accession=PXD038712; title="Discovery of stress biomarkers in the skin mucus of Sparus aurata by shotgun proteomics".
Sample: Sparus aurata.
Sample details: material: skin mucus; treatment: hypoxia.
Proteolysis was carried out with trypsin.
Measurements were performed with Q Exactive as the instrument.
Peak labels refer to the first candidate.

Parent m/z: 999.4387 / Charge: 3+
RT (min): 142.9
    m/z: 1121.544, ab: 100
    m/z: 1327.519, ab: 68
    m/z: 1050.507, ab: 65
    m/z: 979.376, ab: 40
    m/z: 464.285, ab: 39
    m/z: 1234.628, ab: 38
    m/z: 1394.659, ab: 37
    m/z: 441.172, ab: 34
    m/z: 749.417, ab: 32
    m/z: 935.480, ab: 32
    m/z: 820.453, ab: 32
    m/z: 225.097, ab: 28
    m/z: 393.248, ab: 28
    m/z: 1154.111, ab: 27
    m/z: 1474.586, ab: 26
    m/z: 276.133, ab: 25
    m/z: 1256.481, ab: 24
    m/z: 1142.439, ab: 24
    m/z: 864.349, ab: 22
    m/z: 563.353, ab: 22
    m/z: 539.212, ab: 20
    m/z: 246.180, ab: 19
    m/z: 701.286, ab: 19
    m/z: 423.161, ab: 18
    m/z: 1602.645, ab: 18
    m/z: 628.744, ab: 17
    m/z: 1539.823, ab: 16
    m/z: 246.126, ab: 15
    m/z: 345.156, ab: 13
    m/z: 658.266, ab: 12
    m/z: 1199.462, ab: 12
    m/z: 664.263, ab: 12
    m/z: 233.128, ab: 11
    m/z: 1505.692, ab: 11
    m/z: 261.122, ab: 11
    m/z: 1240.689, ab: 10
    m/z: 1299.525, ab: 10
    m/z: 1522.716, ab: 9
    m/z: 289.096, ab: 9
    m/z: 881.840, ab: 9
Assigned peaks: 246.180 [y2], 393.248 [y3], 464.285 [y4], 563.353 [y5], 749.417 [y7], 820.453 [y8], 935.480 [y9], 1050.507 [y10], 1121.544 [y11], 1234.628 [y12], 1394.659 [y13], 1522.716 [y14], 225.097 [b2], 441.172 [b4], 701.286 [b6], 864.349 [b7], 979.376 [b8], 1142.439 [b9], 1199.462 [b10], 1256.481 [b11], 628.744 [b11++], 1327.519 [b12], 664.263 [b12++], 1474.586 [b13], 1602.645 [b14], 881.840 [b15++], 1505.692 [y14-NH3], 423.161 [b4-H2O], 1299.525 [a12], 233.128 [int PY-CO], 261.122 [int PY], 276.133 [int FQ], 289.096 [int QC(+57.02)], 345.156 [int C(+57.02)LA], 539.212 [int PYYD]
Putative peptide: SHSEPYYDYGGAFQC(+57.02)LADDAGEVAFVK (prob. 99%)
Modified residues: carbamidomethylation on C15; Matched intensity: 92%; Bonds covered: 21 of 26; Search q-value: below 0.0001